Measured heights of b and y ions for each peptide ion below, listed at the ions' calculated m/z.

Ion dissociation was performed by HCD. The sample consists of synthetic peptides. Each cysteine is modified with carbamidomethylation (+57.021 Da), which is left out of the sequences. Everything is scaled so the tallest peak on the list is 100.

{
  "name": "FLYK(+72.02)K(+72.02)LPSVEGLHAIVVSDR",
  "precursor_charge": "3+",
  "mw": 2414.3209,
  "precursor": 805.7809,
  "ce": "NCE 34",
  "peaks": [
  {"mz": 175.119, "intensity": 24, "annotation": "y1"},
  {"mz": 261.160, "intensity": 31, "annotation": "b2"},
  {"mz": 290.146, "intensity": 2, "annotation": "y2"},
  {"mz": 377.178, "intensity": 8, "annotation": "y3"},
  {"mz": 424.223, "intensity": 7, "annotation": "b3"},
  {"mz": 448.751, "intensity": 10, "annotation": "y8^2"},
  {"mz": 476.246, "intensity": 11, "annotation": "y4"},
  {"mz": 533.804, "intensity": 5, "annotation": "y10^2"},
  {"mz": 575.315, "intensity": 18, "annotation": "y5"},
  {"mz": 598.325, "intensity": 4, "annotation": "y11^2"},
  {"mz": 624.339, "intensity": 7, "annotation": "b4"},
  {"mz": 647.859, "intensity": 9, "annotation": "y12^2"},
  {"mz": 688.399, "intensity": 21, "annotation": "y6"},
  {"mz": 691.375, "intensity": 11, "annotation": "y13^2"},
  {"mz": 739.902, "intensity": 100, "annotation": "y14^2"},
  {"mz": 759.436, "intensity": 32, "annotation": "y7"},
  {"mz": 760.424, "intensity": 10, "annotation": "b12^2"},
  {"mz": 796.444, "intensity": 31, "annotation": "y15^2"},
  {"mz": 824.455, "intensity": 5, "annotation": "b5"},
  {"mz": 896.495, "intensity": 47, "annotation": "y8"},
  {"mz": 896.502, "intensity": 47, "annotation": "y16^2"},
  {"mz": 937.539, "intensity": 2, "annotation": "b6"},
  {"mz": 996.560, "intensity": 3, "annotation": "y17^2"},
  {"mz": 1009.579, "intensity": 6, "annotation": "y9"},
  {"mz": 1066.600, "intensity": 29, "annotation": "y10"},
  {"mz": 1078.092, "intensity": 2, "annotation": "y18^2"},
  {"mz": 1195.643, "intensity": 25, "annotation": "y11"},
  {"mz": 1294.711, "intensity": 6, "annotation": "y12"},
  {"mz": 1381.743, "intensity": 11, "annotation": "y13"},
  {"mz": 1478.796, "intensity": 49, "annotation": "y14"},
  {"mz": 1591.880, "intensity": 7, "annotation": "y15"},
  {"mz": 1791.996, "intensity": 2, "annotation": "y16"}
]
}

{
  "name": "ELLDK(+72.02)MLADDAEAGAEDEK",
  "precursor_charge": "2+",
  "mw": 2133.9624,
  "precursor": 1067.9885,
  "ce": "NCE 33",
  "peaks": [
  {"mz": 147.113, "intensity": 29, "annotation": "y1"},
  {"mz": 243.134, "intensity": 60, "annotation": "b2"},
  {"mz": 276.155, "intensity": 44, "annotation": "y2"},
  {"mz": 391.182, "intensity": 31, "annotation": "y3"},
  {"mz": 520.225, "intensity": 27, "annotation": "y4"},
  {"mz": 591.262, "intensity": 30, "annotation": "y5"},
  {"mz": 648.284, "intensity": 79, "annotation": "y6"},
  {"mz": 671.361, "intensity": 23, "annotation": "b5"},
  {"mz": 719.321, "intensity": 100, "annotation": "y7"},
  {"mz": 802.401, "intensity": 12, "annotation": "b6"},
  {"mz": 848.363, "intensity": 33, "annotation": "y8"},
  {"mz": 919.400, "intensity": 48, "annotation": "y9"},
  {"mz": 1034.427, "intensity": 27, "annotation": "y10"},
  {"mz": 1149.454, "intensity": 45, "annotation": "y11"},
  {"mz": 1220.491, "intensity": 77, "annotation": "y12"},
  {"mz": 1333.575, "intensity": 67, "annotation": "y13"},
  {"mz": 1464.616, "intensity": 37, "annotation": "y14"}
]
}

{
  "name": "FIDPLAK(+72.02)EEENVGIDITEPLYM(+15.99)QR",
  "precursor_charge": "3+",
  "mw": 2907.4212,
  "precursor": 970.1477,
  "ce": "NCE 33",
  "peaks": [
  {"mz": 175.119, "intensity": 37, "annotation": "y1"},
  {"mz": 261.160, "intensity": 10, "annotation": "b2"},
  {"mz": 376.187, "intensity": 19, "annotation": "b3"},
  {"mz": 412.210, "intensity": 27, "annotation": "y6^2"},
  {"mz": 450.213, "intensity": 13, "annotation": "y3"},
  {"mz": 473.239, "intensity": 5, "annotation": "b4"},
  {"mz": 586.324, "intensity": 10, "annotation": "b5"},
  {"mz": 613.276, "intensity": 14, "annotation": "y4"},
  {"mz": 657.361, "intensity": 26, "annotation": "b6"},
  {"mz": 726.360, "intensity": 16, "annotation": "y5"},
  {"mz": 726.364, "intensity": 16, "annotation": "y12^2"},
  {"mz": 823.413, "intensity": 100, "annotation": "y6"},
  {"mz": 857.477, "intensity": 35, "annotation": "b7"},
  {"mz": 952.456, "intensity": 23, "annotation": "y7"},
  {"mz": 986.519, "intensity": 13, "annotation": "b8"},
  {"mz": 1053.503, "intensity": 42, "annotation": "y8"},
  {"mz": 1115.562, "intensity": 7, "annotation": "b9"},
  {"mz": 1166.587, "intensity": 8, "annotation": "y9"},
  {"mz": 1218.602, "intensity": 14, "annotation": "y20^2"},
  {"mz": 1281.614, "intensity": 27, "annotation": "y10"},
  {"mz": 1358.647, "intensity": 13, "annotation": "b11"},
  {"mz": 1394.698, "intensity": 7, "annotation": "y11"},
  {"mz": 1451.720, "intensity": 14, "annotation": "y12"}
]
}

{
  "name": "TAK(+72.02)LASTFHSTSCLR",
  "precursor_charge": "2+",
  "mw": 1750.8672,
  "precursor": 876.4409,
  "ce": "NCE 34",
  "peaks": [
  {"mz": 175.119, "intensity": 100, "annotation": "y1"},
  {"mz": 373.208, "intensity": 77, "annotation": "b3"},
  {"mz": 486.292, "intensity": 13, "annotation": "b4"}
]
}

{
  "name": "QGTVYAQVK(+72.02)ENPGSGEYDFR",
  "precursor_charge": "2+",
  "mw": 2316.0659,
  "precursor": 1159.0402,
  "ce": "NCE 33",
  "peaks": [
  {"mz": 175.119, "intensity": 22, "annotation": "y1"},
  {"mz": 186.087, "intensity": 15, "annotation": "b2"},
  {"mz": 287.135, "intensity": 18, "annotation": "b3"},
  {"mz": 322.187, "intensity": 100, "annotation": "y2"},
  {"mz": 386.203, "intensity": 8, "annotation": "b4"},
  {"mz": 600.278, "intensity": 20, "annotation": "y4"},
  {"mz": 748.362, "intensity": 8, "annotation": "b7"},
  {"mz": 786.342, "intensity": 16, "annotation": "y6"},
  {"mz": 873.374, "intensity": 11, "annotation": "y7"},
  {"mz": 930.395, "intensity": 10, "annotation": "y8"},
  {"mz": 1027.448, "intensity": 87, "annotation": "y9"},
  {"mz": 1141.491, "intensity": 45, "annotation": "y10"},
  {"mz": 1270.533, "intensity": 37, "annotation": "y11"},
  {"mz": 1470.650, "intensity": 52, "annotation": "y12"},
  {"mz": 1569.718, "intensity": 23, "annotation": "y13"},
  {"mz": 1697.777, "intensity": 20, "annotation": "y14"},
  {"mz": 1768.814, "intensity": 19, "annotation": "y15"}
]
}

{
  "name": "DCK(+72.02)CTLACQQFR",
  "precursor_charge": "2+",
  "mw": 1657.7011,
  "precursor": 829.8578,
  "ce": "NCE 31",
  "peaks": [
  {"mz": 175.119, "intensity": 100, "annotation": "y1"},
  {"mz": 322.187, "intensity": 50, "annotation": "y2"},
  {"mz": 450.246, "intensity": 48, "annotation": "y3"},
  {"mz": 461.194, "intensity": 5, "annotation": "b7^2"},
  {"mz": 578.305, "intensity": 41, "annotation": "y4"},
  {"mz": 737.259, "intensity": 2, "annotation": "b5"},
  {"mz": 809.372, "intensity": 7, "annotation": "y6"},
  {"mz": 1484.597, "intensity": 2, "annotation": "b11"}
]
}

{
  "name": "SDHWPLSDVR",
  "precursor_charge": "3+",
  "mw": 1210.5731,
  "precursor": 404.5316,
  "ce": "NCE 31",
  "peaks": [
  {"mz": 175.119, "intensity": 15, "annotation": "y1"},
  {"mz": 203.066, "intensity": 3, "annotation": "b2"},
  {"mz": 238.627, "intensity": 3, "annotation": "y4^2"},
  {"mz": 263.606, "intensity": 2, "annotation": "b4^2"},
  {"mz": 274.187, "intensity": 100, "annotation": "y2"},
  {"mz": 312.132, "intensity": 13, "annotation": "b5^2"},
  {"mz": 340.125, "intensity": 16, "annotation": "b3"},
  {"mz": 343.695, "intensity": 1, "annotation": "y6^2"},
  {"mz": 368.674, "intensity": 1, "annotation": "b6^2"},
  {"mz": 389.214, "intensity": 14, "annotation": "y3"},
  {"mz": 412.190, "intensity": 1, "annotation": "b7^2"},
  {"mz": 436.735, "intensity": 1, "annotation": "y7^2"},
  {"mz": 476.246, "intensity": 59, "annotation": "y4"},
  {"mz": 505.264, "intensity": 1, "annotation": "y8^2"},
  {"mz": 526.204, "intensity": 16, "annotation": "b4"},
  {"mz": 589.330, "intensity": 9, "annotation": "y5"},
  {"mz": 623.257, "intensity": 24, "annotation": "b5"},
  {"mz": 686.383, "intensity": 4, "annotation": "y6"},
  {"mz": 736.341, "intensity": 3, "annotation": "b6"},
  {"mz": 872.462, "intensity": 1, "annotation": "y7"},
  {"mz": 938.400, "intensity": 1, "annotation": "b8"}
]
}

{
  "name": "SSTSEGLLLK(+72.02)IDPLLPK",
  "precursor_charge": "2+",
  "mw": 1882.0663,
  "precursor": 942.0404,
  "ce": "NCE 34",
  "peaks": [
  {"mz": 147.113, "intensity": 17, "annotation": "y1"},
  {"mz": 175.071, "intensity": 5, "annotation": "b2"},
  {"mz": 244.166, "intensity": 100, "annotation": "y2"},
  {"mz": 357.250, "intensity": 15, "annotation": "y3"},
  {"mz": 492.194, "intensity": 2, "annotation": "b5"},
  {"mz": 549.215, "intensity": 4, "annotation": "b6"},
  {"mz": 567.386, "intensity": 64, "annotation": "y5"},
  {"mz": 662.299, "intensity": 8, "annotation": "b7"},
  {"mz": 682.413, "intensity": 13, "annotation": "y6"},
  {"mz": 775.383, "intensity": 4, "annotation": "b8"},
  {"mz": 795.497, "intensity": 14, "annotation": "y7"},
  {"mz": 888.467, "intensity": 2, "annotation": "b9"},
  {"mz": 995.614, "intensity": 20, "annotation": "y8"},
  {"mz": 1088.583, "intensity": 2, "annotation": "b10"},
  {"mz": 1108.698, "intensity": 26, "annotation": "y9"},
  {"mz": 1221.782, "intensity": 18, "annotation": "y10"},
  {"mz": 1334.866, "intensity": 4, "annotation": "y11"},
  {"mz": 1391.887, "intensity": 9, "annotation": "y12"},
  {"mz": 1520.930, "intensity": 3, "annotation": "y13"}
]
}

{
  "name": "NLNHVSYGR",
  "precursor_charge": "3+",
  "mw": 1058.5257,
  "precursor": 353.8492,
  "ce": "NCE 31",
  "peaks": [
  {"mz": 175.119, "intensity": 98, "annotation": "y1"},
  {"mz": 198.106, "intensity": 8, "annotation": "y3^2"},
  {"mz": 232.140, "intensity": 100, "annotation": "y2"},
  {"mz": 240.122, "intensity": 7, "annotation": "b4^2"},
  {"mz": 291.156, "intensity": 13, "annotation": "y5^2"},
  {"mz": 333.172, "intensity": 25, "annotation": "b6^2"},
  {"mz": 342.177, "intensity": 1, "annotation": "b3"},
  {"mz": 359.685, "intensity": 30, "annotation": "y6^2"},
  {"mz": 395.204, "intensity": 58, "annotation": "y3"},
  {"mz": 416.707, "intensity": 52, "annotation": "y7^2"},
  {"mz": 473.249, "intensity": 16, "annotation": "y8^2"},
  {"mz": 482.236, "intensity": 70, "annotation": "y4"},
  {"mz": 581.304, "intensity": 36, "annotation": "y5"},
  {"mz": 665.337, "intensity": 1, "annotation": "b6"},
  {"mz": 718.363, "intensity": 4, "annotation": "y6"}
]
}

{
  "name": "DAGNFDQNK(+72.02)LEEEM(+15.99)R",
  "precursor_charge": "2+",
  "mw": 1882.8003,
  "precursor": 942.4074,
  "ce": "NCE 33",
  "peaks": [
  {"mz": 175.119, "intensity": 83, "annotation": "y1"},
  {"mz": 187.071, "intensity": 90, "annotation": "b2"},
  {"mz": 244.093, "intensity": 46, "annotation": "b3"},
  {"mz": 322.154, "intensity": 43, "annotation": "y2"},
  {"mz": 358.136, "intensity": 62, "annotation": "b4"},
  {"mz": 451.197, "intensity": 56, "annotation": "y3"},
  {"mz": 505.204, "intensity": 45, "annotation": "b5"},
  {"mz": 580.240, "intensity": 62, "annotation": "y4"},
  {"mz": 709.282, "intensity": 100, "annotation": "y5"},
  {"mz": 822.366, "intensity": 88, "annotation": "y6"},
  {"mz": 1022.482, "intensity": 39, "annotation": "y7"},
  {"mz": 1136.525, "intensity": 47, "annotation": "y8"},
  {"mz": 1264.584, "intensity": 35, "annotation": "y9"},
  {"mz": 1379.611, "intensity": 36, "annotation": "y10"},
  {"mz": 1526.679, "intensity": 23, "annotation": "y11"}
]
}

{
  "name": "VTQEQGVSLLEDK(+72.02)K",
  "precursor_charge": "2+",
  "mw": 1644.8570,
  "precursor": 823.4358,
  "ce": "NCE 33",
  "peaks": [
  {"mz": 147.113, "intensity": 50, "annotation": "y1"},
  {"mz": 201.123, "intensity": 31, "annotation": "b2"},
  {"mz": 329.182, "intensity": 20, "annotation": "b3"},
  {"mz": 347.229, "intensity": 74, "annotation": "y2"},
  {"mz": 458.225, "intensity": 20, "annotation": "b4"},
  {"mz": 462.256, "intensity": 36, "annotation": "y3"},
  {"mz": 591.298, "intensity": 45, "annotation": "y4"},
  {"mz": 643.305, "intensity": 6, "annotation": "b6"},
  {"mz": 704.383, "intensity": 43, "annotation": "y5"},
  {"mz": 742.373, "intensity": 5, "annotation": "b7"},
  {"mz": 817.467, "intensity": 24, "annotation": "y6"},
  {"mz": 904.499, "intensity": 100, "annotation": "y7"},
  {"mz": 1003.567, "intensity": 21, "annotation": "y8"},
  {"mz": 1060.589, "intensity": 87, "annotation": "y9"},
  {"mz": 1188.647, "intensity": 22, "annotation": "y10"},
  {"mz": 1317.690, "intensity": 39, "annotation": "y11"}
]
}

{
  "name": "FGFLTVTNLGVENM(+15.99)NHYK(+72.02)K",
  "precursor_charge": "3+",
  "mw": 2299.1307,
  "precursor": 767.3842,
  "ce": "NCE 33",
  "peaks": [
  {"mz": 147.113, "intensity": 36, "annotation": "y1"},
  {"mz": 205.097, "intensity": 63, "annotation": "b2"},
  {"mz": 347.229, "intensity": 36, "annotation": "y2"},
  {"mz": 352.166, "intensity": 100, "annotation": "b3"},
  {"mz": 510.292, "intensity": 20, "annotation": "y3"},
  {"mz": 647.351, "intensity": 28, "annotation": "y4"},
  {"mz": 654.306, "intensity": 26, "annotation": "y10^2"},
  {"mz": 710.848, "intensity": 13, "annotation": "y11^2"},
  {"mz": 761.394, "intensity": 19, "annotation": "y5"},
  {"mz": 767.870, "intensity": 20, "annotation": "y12^2"},
  {"mz": 818.393, "intensity": 43, "annotation": "y13^2"},
  {"mz": 918.451, "intensity": 19, "annotation": "y15^2"},
  {"mz": 1022.472, "intensity": 22, "annotation": "y7"},
  {"mz": 1151.515, "intensity": 67, "annotation": "y8"},
  {"mz": 1307.605, "intensity": 81, "annotation": "y10"},
  {"mz": 1420.689, "intensity": 21, "annotation": "y11"}
]
}

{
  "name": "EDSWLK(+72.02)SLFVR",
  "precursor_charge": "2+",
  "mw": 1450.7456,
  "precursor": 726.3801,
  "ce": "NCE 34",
  "peaks": [
  {"mz": 175.119, "intensity": 30, "annotation": "y1"},
  {"mz": 245.077, "intensity": 13, "annotation": "b2"},
  {"mz": 274.187, "intensity": 9, "annotation": "y2"},
  {"mz": 332.109, "intensity": 12, "annotation": "b3"},
  {"mz": 421.256, "intensity": 20, "annotation": "y3"},
  {"mz": 534.340, "intensity": 13, "annotation": "y4"},
  {"mz": 621.372, "intensity": 70, "annotation": "y5"},
  {"mz": 639.324, "intensity": 4, "annotation": "b10^2"},
  {"mz": 821.488, "intensity": 100, "annotation": "y6"},
  {"mz": 934.572, "intensity": 81, "annotation": "y7"},
  {"mz": 1120.651, "intensity": 14, "annotation": "y8"},
  {"mz": 1207.683, "intensity": 11, "annotation": "y9"}
]
}

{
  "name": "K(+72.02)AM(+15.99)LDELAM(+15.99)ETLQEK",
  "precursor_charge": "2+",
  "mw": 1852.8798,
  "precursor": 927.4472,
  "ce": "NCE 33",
  "peaks": [
  {"mz": 147.113, "intensity": 49, "annotation": "y1"},
  {"mz": 272.160, "intensity": 68, "annotation": "b2"},
  {"mz": 276.155, "intensity": 28, "annotation": "y2"},
  {"mz": 419.196, "intensity": 100, "annotation": "b3"},
  {"mz": 517.298, "intensity": 22, "annotation": "y4"},
  {"mz": 618.346, "intensity": 35, "annotation": "y5"},
  {"mz": 647.307, "intensity": 17, "annotation": "b5"},
  {"mz": 747.388, "intensity": 31, "annotation": "y6"},
  {"mz": 894.424, "intensity": 23, "annotation": "y7"},
  {"mz": 965.461, "intensity": 69, "annotation": "y8"},
  {"mz": 1078.545, "intensity": 22, "annotation": "y9"},
  {"mz": 1322.614, "intensity": 55, "annotation": "y11"},
  {"mz": 1435.698, "intensity": 24, "annotation": "y12"}
]
}